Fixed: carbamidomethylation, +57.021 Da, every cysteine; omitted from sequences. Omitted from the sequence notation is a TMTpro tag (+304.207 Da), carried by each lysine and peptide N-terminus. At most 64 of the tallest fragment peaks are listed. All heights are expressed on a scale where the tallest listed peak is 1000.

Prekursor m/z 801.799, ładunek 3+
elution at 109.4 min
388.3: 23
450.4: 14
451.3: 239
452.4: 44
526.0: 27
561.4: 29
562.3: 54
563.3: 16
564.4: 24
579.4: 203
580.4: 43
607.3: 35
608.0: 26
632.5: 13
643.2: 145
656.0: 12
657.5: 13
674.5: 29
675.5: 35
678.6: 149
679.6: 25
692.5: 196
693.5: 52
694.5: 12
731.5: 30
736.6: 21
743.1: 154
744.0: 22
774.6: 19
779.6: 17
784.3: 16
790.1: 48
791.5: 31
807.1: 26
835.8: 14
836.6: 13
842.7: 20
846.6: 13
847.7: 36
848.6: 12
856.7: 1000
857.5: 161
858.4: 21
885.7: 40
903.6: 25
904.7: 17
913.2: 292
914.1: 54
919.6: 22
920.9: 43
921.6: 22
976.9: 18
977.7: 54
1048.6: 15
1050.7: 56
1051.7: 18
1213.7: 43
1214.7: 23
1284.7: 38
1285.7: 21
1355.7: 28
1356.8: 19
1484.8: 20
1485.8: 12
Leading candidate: TLLVDGFYAAEQVLQK 0.99
Modified residues: only the fixed ones; Molecular formula: C99[13C]14H181N21[15N]4O31; Calculated mass: 2402.3706 Da; From protein: Trimethyllysine dioxygenase, mitochondrial (TMLHE, Q9NVH6); Residues: 269-284; Residues the ladder does not order: T1-L3
Peak identities: 451.3: y1, 452.4: y1+i, 561.4: y2-18, 562.3: y2-17, 563.3: y2-17+i, 579.4: y2, 580.4: y2+i, 607.3: b8^2, 632.5: b3, 643.2: b9^2, 674.5: y3-18, 675.5: y3-17, 678.6: b10^2, 692.5: y3, 693.5: y3+i, 731.5: b4, 743.1: b11^2, 791.5: y4, 807.1: b12^2, 846.6: b5, 847.7: b13-18^2, 856.7: b13^2, 903.6: b6, 904.7: b6+i, 913.2: b14^2, 919.6: y5, 1048.6: y6, 1050.7: b7, 1051.7: b7+i, 1213.7: b8, 1214.7: b8+i, 1284.7: b9, 1285.7: b9+i, 1355.7: b10, 1356.8: b10+i, 1484.8: b11, 1485.8: b11+i

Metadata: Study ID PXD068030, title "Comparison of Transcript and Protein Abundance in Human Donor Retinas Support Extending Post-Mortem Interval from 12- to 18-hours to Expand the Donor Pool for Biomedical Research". Organism of origin: Homo sapiens. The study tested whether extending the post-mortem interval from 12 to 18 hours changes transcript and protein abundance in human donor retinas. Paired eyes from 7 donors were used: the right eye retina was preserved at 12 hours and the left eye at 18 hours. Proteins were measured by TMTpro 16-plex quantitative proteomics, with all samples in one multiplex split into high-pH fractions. Sample details: material: retina (macular punch inferior to fovea); mixed in multiplex: post-mortem interval 12 h and 18 h, 7 donors; fraction: high pH fraction 32% acetonitrile. Cleavage enzyme: trypsin. Spectra were acquired by CID fragmentation; the instrument was Orbitrap Eclipse. The fragment scans are low resolution (about ±0.5 m/z).